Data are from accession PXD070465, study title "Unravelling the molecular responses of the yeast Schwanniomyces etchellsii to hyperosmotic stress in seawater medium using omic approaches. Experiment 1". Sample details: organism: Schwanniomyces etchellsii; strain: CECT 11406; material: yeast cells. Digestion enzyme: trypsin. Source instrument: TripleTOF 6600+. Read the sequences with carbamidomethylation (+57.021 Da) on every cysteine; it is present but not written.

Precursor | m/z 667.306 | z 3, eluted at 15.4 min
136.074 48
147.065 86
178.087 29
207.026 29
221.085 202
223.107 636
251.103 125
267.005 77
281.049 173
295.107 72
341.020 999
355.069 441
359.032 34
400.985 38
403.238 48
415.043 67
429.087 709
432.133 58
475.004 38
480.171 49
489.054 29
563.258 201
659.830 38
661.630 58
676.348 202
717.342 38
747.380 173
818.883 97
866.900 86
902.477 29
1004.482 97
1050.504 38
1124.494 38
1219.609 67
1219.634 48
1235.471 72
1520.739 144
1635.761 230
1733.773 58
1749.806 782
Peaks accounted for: y4 = 563.258, y5 +L = 676.348, y6 +A = 747.380, y8 +QE = 1004.482, y10 +SK = 1219.609, y13 +SDV = 1520.739, y14 +D = 1635.761, y15 +N = 1749.806, b2 +SY = 251.103, b4 +ND = 480.171, b10 = 1124.494, y15-NH3 2+ = 866.900, a2 = 223.107, precursor-NH3 3+ = 661.630, int NDSD = 432.133, imm. Y = 136.074
Ranked matches:
  SYNDSDVSKQEALCLDR [very strong]
Molecular formula: C81H130N24O33S
Bond coverage: 9 of 16
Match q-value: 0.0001
Observed mass: 1998.896 Da